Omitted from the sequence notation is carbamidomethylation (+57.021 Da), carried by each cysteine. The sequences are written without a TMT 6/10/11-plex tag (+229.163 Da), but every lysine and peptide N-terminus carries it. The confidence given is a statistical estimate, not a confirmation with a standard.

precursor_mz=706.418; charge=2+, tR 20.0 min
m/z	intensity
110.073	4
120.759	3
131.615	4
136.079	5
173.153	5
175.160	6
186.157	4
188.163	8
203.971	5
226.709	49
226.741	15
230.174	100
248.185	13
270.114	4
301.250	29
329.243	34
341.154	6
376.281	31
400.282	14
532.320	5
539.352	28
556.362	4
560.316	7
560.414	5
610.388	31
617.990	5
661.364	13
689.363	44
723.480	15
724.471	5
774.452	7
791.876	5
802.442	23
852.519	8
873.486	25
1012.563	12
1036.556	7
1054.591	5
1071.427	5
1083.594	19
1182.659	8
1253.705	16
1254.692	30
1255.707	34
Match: VACEIAYK (0.99)
Modified residues: only the fixed ones
Chemical formula: C58[13C]8H108N12[15N]2O17S
Calculated mass: 1410.7947 Da
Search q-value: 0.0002
Residues whose order the peaks leave open: none
Identified fragments: Imm-Y 136.079 | whole tag 230.174 | a1 301.250 | b1 329.243 | y1 376.281 | b2 400.282 | a3 532.320 | y2 539.352 | b3 560.316 | y3 610.388 | a4 661.364 | b4 689.363 | y4 723.480 | y4 M+1 724.471 | a5 774.452 | b5 802.442 | y5 852.519 | b6 873.486 | y6 1012.563 | b7 1036.556 | y7 1083.594

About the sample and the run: Source organism: Arabidopsis thaliana. Experimental condition: material: whole seedlings. Protein digestion was performed with trypsin. These are HCD spectra acquired on Q Exactive.